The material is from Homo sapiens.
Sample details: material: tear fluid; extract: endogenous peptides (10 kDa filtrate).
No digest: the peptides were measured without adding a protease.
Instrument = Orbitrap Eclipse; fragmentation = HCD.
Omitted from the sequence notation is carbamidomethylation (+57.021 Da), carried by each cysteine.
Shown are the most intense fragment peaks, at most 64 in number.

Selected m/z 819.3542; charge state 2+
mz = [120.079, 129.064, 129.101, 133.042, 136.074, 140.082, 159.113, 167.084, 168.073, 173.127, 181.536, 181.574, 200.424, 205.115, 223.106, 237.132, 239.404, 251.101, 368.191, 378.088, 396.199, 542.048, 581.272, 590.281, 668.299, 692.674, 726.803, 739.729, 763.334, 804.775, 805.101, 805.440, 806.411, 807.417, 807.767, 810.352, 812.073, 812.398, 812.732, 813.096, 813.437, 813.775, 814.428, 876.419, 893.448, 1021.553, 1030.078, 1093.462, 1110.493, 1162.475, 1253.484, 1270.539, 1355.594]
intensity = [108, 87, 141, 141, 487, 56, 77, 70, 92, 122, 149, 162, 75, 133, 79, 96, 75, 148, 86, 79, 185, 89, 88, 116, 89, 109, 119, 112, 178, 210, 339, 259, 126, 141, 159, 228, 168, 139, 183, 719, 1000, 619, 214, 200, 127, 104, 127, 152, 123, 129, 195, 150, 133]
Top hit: QGPPERDLCGCYSV, good
Chemical formula: C67H104N20O24S2
Error: -2.2 ppm
Share of listed intensity explained: 26%
Bond coverage: 6 of 13
Neutral mass: 1636.694 Da
What each peak is: 205.115 y2; 1355.594 y11; 726.803 y12^2+; 893.448 b8; 1110.493 b10; 1270.539 b11; 763.334 b7-17; 876.419 b8-17; 1093.462 b10-17; 1253.484 b11-17; 810.352 precursor-18^2+; 378.088 internal CGC; 133.042 Imm-C(cam); 136.074 Imm-Y